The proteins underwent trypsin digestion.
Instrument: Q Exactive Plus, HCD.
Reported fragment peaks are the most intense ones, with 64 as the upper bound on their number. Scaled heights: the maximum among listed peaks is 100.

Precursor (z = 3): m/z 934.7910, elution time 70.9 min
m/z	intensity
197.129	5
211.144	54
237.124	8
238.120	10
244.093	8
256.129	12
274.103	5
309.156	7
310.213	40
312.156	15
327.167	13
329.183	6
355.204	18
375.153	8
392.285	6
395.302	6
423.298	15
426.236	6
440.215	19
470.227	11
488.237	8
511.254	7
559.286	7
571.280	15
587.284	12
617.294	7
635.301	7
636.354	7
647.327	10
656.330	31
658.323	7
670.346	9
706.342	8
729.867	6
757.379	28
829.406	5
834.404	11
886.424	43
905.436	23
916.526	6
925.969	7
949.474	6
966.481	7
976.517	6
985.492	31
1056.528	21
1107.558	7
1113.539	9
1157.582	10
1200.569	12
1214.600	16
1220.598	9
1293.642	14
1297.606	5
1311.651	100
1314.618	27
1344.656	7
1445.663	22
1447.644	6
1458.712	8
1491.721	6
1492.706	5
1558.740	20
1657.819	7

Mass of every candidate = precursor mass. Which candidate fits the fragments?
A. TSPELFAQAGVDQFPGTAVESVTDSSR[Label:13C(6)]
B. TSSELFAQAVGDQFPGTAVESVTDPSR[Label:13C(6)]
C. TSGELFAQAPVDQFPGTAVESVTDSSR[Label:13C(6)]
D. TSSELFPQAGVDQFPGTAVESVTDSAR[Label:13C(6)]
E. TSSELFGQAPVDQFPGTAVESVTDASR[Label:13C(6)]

C; TSGELFAQAPVDQFPGTAVESVTDSSR[Label:13C(6)].

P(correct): 0.99
Labelled peaks:
| m/z | ion |
|---|---|
| 1311.651 | y13+ |
| 886.424 | y8+ |
| 656.330 | y13++ |
| 985.492 | y9+ |
| 757.379 | y7+ |
| 905.436 | b9+ |
| 1056.528 | y10+ |
| 440.215 | int(PVDQ) |
| 355.204 | y3+ |
| 1214.600 | y12+ |
| 312.156 | int(PVD) |
| 571.280 | y5+ |
| 1293.642 | y13-H2O+ |
| 327.167 | y6-NH3++ |
| 256.129 | int(PGT) |
| 587.284 | int(PVDQF) |
| 470.227 | y4+ |
| 834.404 | b8+ |
| 238.120 | int(PGT-H2O) |
| 647.327 | y13-H2O++ |
| 1157.582 | y11+ |
| 670.346 | y6+ |
| 1458.712 | y14+ |
| 375.153 | b4+ |
| 244.093 | int(DQ) |
| 706.342 | b7+ |
| 488.237 | b5+ |
| 635.301 | b6+ |
| 1344.656 | b13+ |
| 617.294 | b6-H2O+ |
| 329.183 | int(GTAV) |
| 729.867 | y14++ |
| 949.474 | y18++ |
| 426.236 | int(PGTAV) |
| 1491.721 | b14+ |
| 197.129 | int(PV) |
| 274.103 | int(SGE) |